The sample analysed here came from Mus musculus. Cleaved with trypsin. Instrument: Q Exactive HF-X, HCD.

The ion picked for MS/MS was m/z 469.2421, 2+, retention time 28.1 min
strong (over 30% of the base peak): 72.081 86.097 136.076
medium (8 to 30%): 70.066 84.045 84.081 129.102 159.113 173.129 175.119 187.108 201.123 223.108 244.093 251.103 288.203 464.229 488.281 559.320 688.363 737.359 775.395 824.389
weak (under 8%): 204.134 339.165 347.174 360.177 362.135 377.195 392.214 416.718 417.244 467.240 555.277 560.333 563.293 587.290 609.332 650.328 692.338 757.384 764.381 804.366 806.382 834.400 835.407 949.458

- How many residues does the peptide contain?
  9 amino acid residues.

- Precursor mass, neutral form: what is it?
  The m/z less the proton mass (1.00728), all multiplied by 2, is 936.470 Da.

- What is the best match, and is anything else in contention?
  LSSSVSAMR
Estimated confidence: very high

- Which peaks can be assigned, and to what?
  175.119 → y_1
377.195 → y_3
464.229 → y_4
563.293 → y_5
650.328 → y_6
737.359 → y_7
824.389 → y_8
201.123 → b_2
806.382 → y_8-18
173.129 → a_2
72.081 → imm(V)
86.097 → imm(L/I)

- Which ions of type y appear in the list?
  y1, y3, y4, y5, y6, y7 and y8.

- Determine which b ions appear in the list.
  b2.

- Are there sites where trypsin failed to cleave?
  None.

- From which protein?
  CLIP-associating protein 2 (Clasp2, Q8BRT1), residues 567 to 575.